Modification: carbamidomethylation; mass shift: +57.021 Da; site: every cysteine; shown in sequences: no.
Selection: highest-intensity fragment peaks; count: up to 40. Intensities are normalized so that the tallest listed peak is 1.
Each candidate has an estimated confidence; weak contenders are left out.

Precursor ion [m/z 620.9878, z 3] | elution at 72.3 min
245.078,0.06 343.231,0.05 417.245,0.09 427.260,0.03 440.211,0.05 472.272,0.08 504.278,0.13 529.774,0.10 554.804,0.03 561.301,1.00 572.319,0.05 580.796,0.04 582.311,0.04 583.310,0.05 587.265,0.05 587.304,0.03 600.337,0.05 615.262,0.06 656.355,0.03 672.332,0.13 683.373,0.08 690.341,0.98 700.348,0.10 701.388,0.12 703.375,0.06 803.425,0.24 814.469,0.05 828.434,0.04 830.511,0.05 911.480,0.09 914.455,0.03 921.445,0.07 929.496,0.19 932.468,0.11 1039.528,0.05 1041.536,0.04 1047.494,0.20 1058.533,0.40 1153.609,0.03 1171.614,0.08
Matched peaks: 417.245 = y3 +LER, 504.278 = y4 +S, 561.301 = y5 +G, 690.341 = y6 +E, 803.425 = y7 +L, 932.468 = y8 +E, 1047.494 = y9 +D, 580.796 = y10^2 +L, 587.304 = y15^3, 343.231 = b3 +TKL, 472.272 = b4 +E, 600.337 = b5 +Q, 701.388 = b6 +T, 814.469 = b7 +L, 929.496 = b8 +D, 1058.533 = b9 +E, 529.774 = b9^2, 1171.614 = b10 +L, 672.332 = y6-18, 914.455 = y8-18, 583.310 = b5-17, 683.373 = b6-18, 911.480 = b8-18, 1153.609 = b10-18, 245.078 = internal-DE
ID: TKLEQTLDELEGSLER
Match probability: 50%
Lower-ranked matches: TKLEQTLDEIEGSLER (prob. 50%)
These differ only by I and L, which have the same mass.
Precursor neutral mass: 1859.942 Da

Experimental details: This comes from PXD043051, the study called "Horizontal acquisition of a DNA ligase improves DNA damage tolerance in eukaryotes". The sample was sourced from Adineta vaga. Sample conditions: material: whole animal soluble protein extract. Cleaved with trypsin. Mass spectrometer: timsTOF Pro.